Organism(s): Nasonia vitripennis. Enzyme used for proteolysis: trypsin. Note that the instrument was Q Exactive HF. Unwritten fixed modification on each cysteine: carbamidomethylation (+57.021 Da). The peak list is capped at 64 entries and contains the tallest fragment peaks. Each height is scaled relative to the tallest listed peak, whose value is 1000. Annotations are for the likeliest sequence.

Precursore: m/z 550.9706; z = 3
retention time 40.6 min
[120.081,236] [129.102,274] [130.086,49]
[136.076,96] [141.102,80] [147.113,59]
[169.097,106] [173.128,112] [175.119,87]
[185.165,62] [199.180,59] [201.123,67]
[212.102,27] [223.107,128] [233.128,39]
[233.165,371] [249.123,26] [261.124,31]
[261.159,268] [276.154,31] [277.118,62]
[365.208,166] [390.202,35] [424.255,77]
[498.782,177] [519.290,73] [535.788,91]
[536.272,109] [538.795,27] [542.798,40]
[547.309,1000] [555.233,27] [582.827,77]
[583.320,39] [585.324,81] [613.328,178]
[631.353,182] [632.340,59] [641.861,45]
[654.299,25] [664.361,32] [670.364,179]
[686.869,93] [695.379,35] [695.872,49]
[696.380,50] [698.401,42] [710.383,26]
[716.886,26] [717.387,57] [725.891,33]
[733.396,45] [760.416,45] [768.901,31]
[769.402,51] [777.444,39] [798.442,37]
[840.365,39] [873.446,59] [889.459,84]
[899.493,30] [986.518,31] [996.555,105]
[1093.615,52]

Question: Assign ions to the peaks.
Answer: 175.12 y1 +R, 670.36 y7, 996.56 y10 +PTK, 498.78 y10++, 1093.62 y11 +P, 547.31 y11++, 582.83 y12++ +A, 631.35 y13++ +P, 695.87 y14++ +E, 769.40 y15++ +F, 261.16 b2 +IF, 390.20 b3 +E, 710.38 b14++, 538.80 y11-NH3++, 686.87 y14-H2O++, 233.17 a2, 141.10 int PA-CO, 169.10 int PA, 212.10 int PN, 249.12 int FE-CO, 277.12 int FE, 424.26 int PPTK, 120.08 immonium F

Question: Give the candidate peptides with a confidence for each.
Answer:
- IFEPAPPTKPNGGIGR - 99%
Likely also present: LLDRDPYLKPYEK [z=3] - 147.11 y1, 276.15 y2, 536.27 y4, 613.33 b5, 664.36 y5, 777.44 y6, 873.45 b7